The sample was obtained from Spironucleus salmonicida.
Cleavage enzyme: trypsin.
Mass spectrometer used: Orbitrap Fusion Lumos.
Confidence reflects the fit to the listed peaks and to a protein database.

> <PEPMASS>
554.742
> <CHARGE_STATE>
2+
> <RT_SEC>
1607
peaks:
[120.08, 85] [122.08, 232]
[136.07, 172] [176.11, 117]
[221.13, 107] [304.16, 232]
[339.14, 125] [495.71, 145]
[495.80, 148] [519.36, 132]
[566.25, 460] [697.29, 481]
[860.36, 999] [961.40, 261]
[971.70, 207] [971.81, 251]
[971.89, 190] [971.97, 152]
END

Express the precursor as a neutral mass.
1107.469 Da; that is (m/z − 1.00728) times 2.

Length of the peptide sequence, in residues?
It contains 8 residues.

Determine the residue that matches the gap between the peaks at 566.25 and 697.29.
Gap 131.04: methionine (M), residue mass 131.04.

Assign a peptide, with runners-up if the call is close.
FTYMFDER (confidence 99%)

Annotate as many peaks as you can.
ion	m/z
immonium F	120.08
immonium Y	136.07
a(2)	221.13
y(2)	304.16
y(4)	566.25
y(5)	697.29
y(6)	860.36
y(7)	961.40

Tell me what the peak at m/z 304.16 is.
You are looking at y(2) at m/z 304.16, which corresponds to the last 2 residues (ER), charge 1+.

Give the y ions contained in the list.
y2, y4, y5, y6 and y7.